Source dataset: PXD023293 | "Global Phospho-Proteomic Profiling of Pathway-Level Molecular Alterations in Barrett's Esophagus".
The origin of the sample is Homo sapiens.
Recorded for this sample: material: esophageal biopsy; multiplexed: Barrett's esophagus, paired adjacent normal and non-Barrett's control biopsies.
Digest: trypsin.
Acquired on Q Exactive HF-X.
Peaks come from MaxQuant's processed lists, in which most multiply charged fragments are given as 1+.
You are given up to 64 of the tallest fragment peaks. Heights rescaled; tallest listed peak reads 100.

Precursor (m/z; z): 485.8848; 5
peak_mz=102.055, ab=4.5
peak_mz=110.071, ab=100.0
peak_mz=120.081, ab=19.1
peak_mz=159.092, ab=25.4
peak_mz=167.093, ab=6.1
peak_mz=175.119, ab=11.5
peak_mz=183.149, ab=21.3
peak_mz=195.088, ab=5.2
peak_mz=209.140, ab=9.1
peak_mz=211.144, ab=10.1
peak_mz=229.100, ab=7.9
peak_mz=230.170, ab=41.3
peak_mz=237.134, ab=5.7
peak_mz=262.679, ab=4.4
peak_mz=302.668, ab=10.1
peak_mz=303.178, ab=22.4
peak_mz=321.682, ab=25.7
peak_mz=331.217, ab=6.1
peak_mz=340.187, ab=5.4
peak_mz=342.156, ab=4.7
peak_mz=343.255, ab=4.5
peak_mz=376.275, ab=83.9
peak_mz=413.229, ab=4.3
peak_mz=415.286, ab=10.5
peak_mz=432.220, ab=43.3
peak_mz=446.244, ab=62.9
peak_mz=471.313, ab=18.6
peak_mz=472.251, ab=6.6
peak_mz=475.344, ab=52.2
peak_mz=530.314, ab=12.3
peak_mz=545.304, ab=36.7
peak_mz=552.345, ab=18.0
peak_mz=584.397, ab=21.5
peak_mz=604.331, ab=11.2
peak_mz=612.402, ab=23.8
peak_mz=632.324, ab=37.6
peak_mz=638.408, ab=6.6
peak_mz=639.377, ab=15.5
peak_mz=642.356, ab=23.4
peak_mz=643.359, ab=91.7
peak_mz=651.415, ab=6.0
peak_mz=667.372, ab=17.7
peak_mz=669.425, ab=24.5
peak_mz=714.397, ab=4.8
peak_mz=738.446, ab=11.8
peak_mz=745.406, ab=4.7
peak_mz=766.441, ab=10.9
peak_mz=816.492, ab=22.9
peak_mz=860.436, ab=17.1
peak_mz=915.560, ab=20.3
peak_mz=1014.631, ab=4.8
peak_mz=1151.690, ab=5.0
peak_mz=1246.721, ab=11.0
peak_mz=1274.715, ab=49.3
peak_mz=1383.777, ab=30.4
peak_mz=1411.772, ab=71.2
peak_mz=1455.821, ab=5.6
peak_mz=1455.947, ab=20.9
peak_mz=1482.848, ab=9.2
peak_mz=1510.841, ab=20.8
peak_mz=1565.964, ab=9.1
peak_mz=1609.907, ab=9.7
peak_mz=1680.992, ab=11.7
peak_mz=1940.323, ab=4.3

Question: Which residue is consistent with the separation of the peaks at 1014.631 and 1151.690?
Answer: Between the peaks lies a gap of 137.059, matching histidine (H), for which the residue mass is 137.059.

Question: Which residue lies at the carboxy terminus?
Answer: K = lysine.

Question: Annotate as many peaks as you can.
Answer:
  376.275 y_1 +K[TMT6plex]
  475.344 y_2 +V
  612.402 y_3 +H
  669.425 y_4 +G
  816.492 y_5 +F
  915.560 y_6 +V
  1014.631 y_7 +V
  1151.690 y_8 +H
  1565.964 y_10 +GK[TMT6plex]
  1680.992 y_11 +D
  331.217 b_1 +[TMT6plex]-T
  446.244 b_2 +D
  632.324 b_3 +W
  745.406 b_4 +L
  860.436 b_5 +D
  1274.715 b_7 +GK[TMT6plex]
  1411.772 b_8 +H
  1510.841 b_9 +V
  1609.907 b_10 +V
  651.415 y_4-H2O
  604.331 a_3
  1246.721 a_7
  1383.777 a_8
  1482.848 a_9
  167.093 internal-GH-CO
  195.088 internal-GH
  209.140 internal-HV-CO
  237.134 internal-HV
  342.156 internal-FGH
  415.286 internal-GK[TMT6plex]
  530.314 internal-DGK[TMT6plex]
  552.345 internal-GK[TMT6plex]H
  667.372 internal-DGK[TMT6plex]H
  110.071 imm. H
  120.081 imm. F
  159.092 imm. W
  230.170 whole tag

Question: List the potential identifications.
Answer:
#1 [TMT6plex]-TDWLDGK[TMT6plex]HVVFGHVK[TMT6plex]	firm